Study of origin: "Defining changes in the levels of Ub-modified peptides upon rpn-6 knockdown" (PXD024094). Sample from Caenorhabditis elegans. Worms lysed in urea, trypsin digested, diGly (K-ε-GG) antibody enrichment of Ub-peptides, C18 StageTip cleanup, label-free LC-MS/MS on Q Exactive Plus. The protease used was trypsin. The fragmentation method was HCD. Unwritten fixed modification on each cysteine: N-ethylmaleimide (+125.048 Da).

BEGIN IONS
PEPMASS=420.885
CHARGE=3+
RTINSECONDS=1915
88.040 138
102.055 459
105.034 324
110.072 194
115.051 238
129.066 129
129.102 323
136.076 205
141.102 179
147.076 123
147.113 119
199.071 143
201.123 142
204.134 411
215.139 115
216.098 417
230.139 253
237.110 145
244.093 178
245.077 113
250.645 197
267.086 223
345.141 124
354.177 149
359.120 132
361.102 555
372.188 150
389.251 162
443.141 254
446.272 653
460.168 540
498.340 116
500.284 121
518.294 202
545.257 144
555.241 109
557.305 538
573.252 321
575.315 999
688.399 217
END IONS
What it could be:
#1 TNEDLLEK(gg)GK - 99%
PTMs: a diglycine remnant of ubiquitin on K8 | Molecular formula: C52H89N15O21 | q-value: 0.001 | Protein match: Calponin homology domain-containing protein (chdp-1, P91027) | Cleavage: one end was not made by the enzyme | Order taken from the database: T1-N2
Ions assigned:
147.113: y(1)
204.134: y(2)
446.272: y(3)
575.315: y(4)
688.399: y(5)
216.098: b(2)
345.141: b(3)
460.168: b(4)
573.252: b(5)
129.102: y(1)-H2O
557.305: y(4)-H2O
199.071: b(2)-NH3
443.141: b(4)-NH3
555.241: b(5)-H2O
545.257: a(5)
244.093: internal-NE
245.077: internal-ED
354.177: internal-EK(gg)-H2O
359.120: internal-NED
372.188: internal-EK(gg)
88.040: imm(D)
102.055: imm(E)